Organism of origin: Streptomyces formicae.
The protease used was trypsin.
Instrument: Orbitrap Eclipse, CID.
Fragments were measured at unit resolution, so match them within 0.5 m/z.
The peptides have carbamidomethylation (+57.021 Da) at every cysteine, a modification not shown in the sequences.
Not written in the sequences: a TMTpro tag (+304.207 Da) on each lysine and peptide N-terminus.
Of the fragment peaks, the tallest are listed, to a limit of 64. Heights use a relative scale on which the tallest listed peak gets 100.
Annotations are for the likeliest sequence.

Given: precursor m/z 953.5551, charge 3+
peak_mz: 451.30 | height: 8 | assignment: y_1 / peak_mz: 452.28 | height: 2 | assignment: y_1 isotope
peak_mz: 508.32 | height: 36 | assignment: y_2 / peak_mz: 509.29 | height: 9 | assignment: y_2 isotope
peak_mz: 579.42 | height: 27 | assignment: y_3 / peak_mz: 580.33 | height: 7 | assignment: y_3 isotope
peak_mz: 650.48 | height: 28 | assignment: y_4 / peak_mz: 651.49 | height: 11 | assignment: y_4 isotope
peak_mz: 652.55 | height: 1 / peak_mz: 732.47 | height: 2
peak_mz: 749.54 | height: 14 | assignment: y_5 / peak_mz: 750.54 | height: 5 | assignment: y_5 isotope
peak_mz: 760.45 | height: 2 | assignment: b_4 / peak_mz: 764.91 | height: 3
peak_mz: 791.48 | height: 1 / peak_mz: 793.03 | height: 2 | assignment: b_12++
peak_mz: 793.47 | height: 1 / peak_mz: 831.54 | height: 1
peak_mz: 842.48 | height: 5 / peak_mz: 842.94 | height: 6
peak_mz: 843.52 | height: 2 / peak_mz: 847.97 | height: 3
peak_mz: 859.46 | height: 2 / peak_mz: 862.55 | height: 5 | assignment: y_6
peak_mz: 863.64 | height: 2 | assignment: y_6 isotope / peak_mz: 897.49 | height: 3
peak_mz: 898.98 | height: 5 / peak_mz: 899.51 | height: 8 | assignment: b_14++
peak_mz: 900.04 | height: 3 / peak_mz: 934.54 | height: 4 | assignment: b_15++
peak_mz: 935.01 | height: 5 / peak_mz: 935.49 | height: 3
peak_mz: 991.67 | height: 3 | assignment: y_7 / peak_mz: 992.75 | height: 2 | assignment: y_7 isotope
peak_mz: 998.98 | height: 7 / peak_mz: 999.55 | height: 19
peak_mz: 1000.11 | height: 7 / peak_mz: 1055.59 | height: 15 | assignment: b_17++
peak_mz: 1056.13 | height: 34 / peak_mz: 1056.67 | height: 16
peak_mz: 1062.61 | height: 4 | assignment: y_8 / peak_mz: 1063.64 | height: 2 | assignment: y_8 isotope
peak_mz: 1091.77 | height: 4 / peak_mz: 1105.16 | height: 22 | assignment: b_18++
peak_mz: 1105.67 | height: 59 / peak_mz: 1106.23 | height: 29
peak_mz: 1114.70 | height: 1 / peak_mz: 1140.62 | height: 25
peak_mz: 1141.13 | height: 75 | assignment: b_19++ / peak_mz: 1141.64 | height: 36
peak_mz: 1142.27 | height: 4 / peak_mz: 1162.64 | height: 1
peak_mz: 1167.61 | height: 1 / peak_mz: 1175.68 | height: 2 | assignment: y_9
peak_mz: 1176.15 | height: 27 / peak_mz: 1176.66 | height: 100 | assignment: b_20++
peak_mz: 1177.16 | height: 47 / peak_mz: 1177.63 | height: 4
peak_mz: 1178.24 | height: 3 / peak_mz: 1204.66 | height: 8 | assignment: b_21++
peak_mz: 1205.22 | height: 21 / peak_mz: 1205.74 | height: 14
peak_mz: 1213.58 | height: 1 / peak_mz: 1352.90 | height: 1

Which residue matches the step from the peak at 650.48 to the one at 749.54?
Observed 99.06, residue mass 99.07, matched to valine (V).

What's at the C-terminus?
K = lysine.

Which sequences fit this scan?
RSPDVPIEETVGVLAELVAAGK (0.99)

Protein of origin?
Aldo-keto reductase (KY5_2459c, A0A291Q7M1), residues 147 to 168.

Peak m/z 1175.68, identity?
The m/z 1175.68 peak is y_9, meaning the last 9 residues (LAELVAAGK), charge 1+.

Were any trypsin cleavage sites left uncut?
1, on the C-terminal side of R1.